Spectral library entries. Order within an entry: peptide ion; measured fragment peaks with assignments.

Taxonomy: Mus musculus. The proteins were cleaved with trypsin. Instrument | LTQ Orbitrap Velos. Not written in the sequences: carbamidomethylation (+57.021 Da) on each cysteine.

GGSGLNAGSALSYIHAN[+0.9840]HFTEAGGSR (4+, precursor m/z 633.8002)
* 110.071 -> 30.0 = Imm-H;
* 120.081 -> 40.6 = Imm-F;
* 129.102 -> 23.6;
* 133.043 -> 13.2;
* 136.076 -> 18.1 = Imm-Y;
* 141.066 -> 8.5;
* 143.118 -> 14.4;
* 158.093 -> 28.2 = y(1)-NH3;
* 171.077 -> 14.9;
* 175.119 -> 17.5 = y(1);
* 184.072 -> 13.2 = b(3)-H2O;
* 186.088 -> 28.2 = int(NA);
* 198.088 -> 28.1 = int(AGS-H2O);
* 216.098 -> 13.3 = int(AGS);
* 228.133 -> 9.7 = int(LN);
* 241.093 -> 27.5 = b(4)-H2O;
* 246.127 -> 47.0;
* 259.103 -> 13.6 = b(4);
* 274.122 -> 9.8;
* 301.187 -> 15.3;
* 324.129 -> 12.2 = int(HAN[+0.9840]);
* 326.182 -> 18.7;
* 344.193 -> 35.4 = a(5);
* 354.178 -> 16.8 = b(5)-H2O;
* 372.191 -> 9.6 = b(5);
* 376.193 -> 12.4 = y(4);
* 434.154 -> 9.5;
* 447.232 -> 31.2 = y(5);
* 480.246 -> 9.9;
* 481.229 -> 10.9 = y(9) 2+;
* 501.249 -> 8.9 = int(SYIH);
* 572.279 -> 8.8;
* 574.259 -> 11.8 = y(11) 2+;
* 576.276 -> 25.6 = y(6);
* 587.616 -> 12.1 = y(16) 3+;
* 631.656 -> 8.9;
* 631.987 -> 32.9;
* 642.790 -> 61.9 = y(12) 2+;
* 664.815 -> 8.5;
* 665.309 -> 12.0;
* 677.322 -> 45.8 = y(7);
* 699.333 -> 20.3 = y(13) 2+;
* 716.383 -> 9.5;
* 717.369 -> 22.8;
* 721.824 -> 14.6;
* 730.389 -> 9.9;
* 746.370 -> 17.2;
* 747.397 -> 8.9;
* 780.864 -> 20.9 = y(14) 2+;
* 781.366 -> 23.8 = y(14) 2+ iso1;
* 815.374 -> 19.8 = y(15)-H2O 2+;
* 824.384 -> 100.0 = y(8);
* 872.419 -> 10.6;
* 880.920 -> 32.7 = y(16) 2+;
* 916.440 -> 16.5 = y(17) 2+;
* 938.449 -> 10.2;
* 959.965 -> 9.1 = y(18) 2+;
* 960.463 -> 12.9 = y(18) 2+ iso1;
* 961.450 -> 53.1 = y(9);
* 988.466 -> 28.4 = y(19) 2+;
* 1076.476 -> 45.4 = y(10);
* 1147.512 -> 39.0 = y(11);
* 1284.574 -> 21.3 = y(12);
* 1488.319 -> 9.1
Confidence: 99%